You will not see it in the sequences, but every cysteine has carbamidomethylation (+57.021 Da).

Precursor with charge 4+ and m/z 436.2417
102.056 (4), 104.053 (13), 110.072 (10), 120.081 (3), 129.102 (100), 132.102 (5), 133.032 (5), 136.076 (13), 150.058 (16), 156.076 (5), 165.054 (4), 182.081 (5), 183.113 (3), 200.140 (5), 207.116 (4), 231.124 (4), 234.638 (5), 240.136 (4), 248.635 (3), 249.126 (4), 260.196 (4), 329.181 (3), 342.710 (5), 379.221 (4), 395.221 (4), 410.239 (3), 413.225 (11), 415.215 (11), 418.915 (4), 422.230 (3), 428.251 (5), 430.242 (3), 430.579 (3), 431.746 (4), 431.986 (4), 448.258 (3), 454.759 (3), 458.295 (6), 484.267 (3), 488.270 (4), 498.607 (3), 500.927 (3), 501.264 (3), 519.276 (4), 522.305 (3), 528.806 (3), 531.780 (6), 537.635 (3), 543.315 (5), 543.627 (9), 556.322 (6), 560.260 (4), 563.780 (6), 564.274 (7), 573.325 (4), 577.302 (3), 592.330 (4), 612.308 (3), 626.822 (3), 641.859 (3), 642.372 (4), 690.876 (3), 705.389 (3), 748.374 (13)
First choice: IKKHQAAMEKEAKVM
Conf.: 99%
Precursor error: -0.1 ppm
Intensity explained: 21%
Backbone bonds with an ion: 8 of 14
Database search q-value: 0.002
Precursor neutral mass: 1740.938 Da
Order taken from the database: K3-M8, A12-K13
Matched peaks: {"150.058": "y1", "249.126": "y2", "448.258": "y4", "577.302": "y5", "705.389": "y6", "500.927": "y13^3", "543.627": "y14^3", "454.759": "b8^2", "519.276": "b9^2", "498.607": "b13^3", "431.746": "p-H2O^4", "431.986": "p-NH3^4", "102.056": "immonium E", "104.053": "immonium M", "110.072": "immonium H", "501.264": "y13^3 iso1"}

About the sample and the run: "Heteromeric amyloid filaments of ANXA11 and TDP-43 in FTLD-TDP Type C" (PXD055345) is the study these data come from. The sample derives from Homo sapiens. The sample: material: prefrontal cortex, sarkosyl-insoluble filament extract; clinical group: FTLD-TDP type C; extract: sarkosyl-insoluble, chymotrypsin digest; fraction: 3. Digest: chymotrypsin. Note that the data were acquired on Q Exactive Plus with HCD fragmentation.